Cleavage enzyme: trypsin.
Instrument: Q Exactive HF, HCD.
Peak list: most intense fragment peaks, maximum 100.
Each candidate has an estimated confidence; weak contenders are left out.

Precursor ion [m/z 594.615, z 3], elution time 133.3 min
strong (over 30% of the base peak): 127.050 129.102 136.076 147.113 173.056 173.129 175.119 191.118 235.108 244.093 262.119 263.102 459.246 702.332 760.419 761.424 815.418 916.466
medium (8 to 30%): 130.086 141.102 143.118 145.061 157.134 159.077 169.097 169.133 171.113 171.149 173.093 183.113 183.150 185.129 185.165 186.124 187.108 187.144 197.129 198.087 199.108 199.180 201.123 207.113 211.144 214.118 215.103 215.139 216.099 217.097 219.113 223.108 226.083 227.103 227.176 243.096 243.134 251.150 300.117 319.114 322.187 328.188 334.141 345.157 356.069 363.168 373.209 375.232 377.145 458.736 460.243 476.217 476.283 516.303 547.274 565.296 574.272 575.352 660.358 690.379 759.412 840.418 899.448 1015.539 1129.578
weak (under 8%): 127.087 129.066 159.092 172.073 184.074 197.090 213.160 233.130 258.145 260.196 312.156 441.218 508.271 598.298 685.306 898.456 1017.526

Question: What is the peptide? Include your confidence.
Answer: GDAFDFNVTLQDHFR
ID confidence: 99%

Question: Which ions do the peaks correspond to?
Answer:
ion	m/z
y(7)	916.466
y(1)	175.119
y(3)	459.246
b(3)	244.093
y(5)	702.332
b(2)	173.056
y(6)	815.418
int. DFN	377.145
y(4)	574.272
y(7)²⁺	458.736
y(8)	1015.539
a(2)	145.061
y(9)	1129.578
int. DAF	334.141
y(2)	322.187
a(3)	216.099
b(3)-H2O	226.083
int. DFNV	476.217
y(9)²⁺	565.296
y(7)-H2O	898.456
y(8)²⁺	508.271
y(5)-NH3	685.306

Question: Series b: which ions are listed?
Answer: b2 and b3.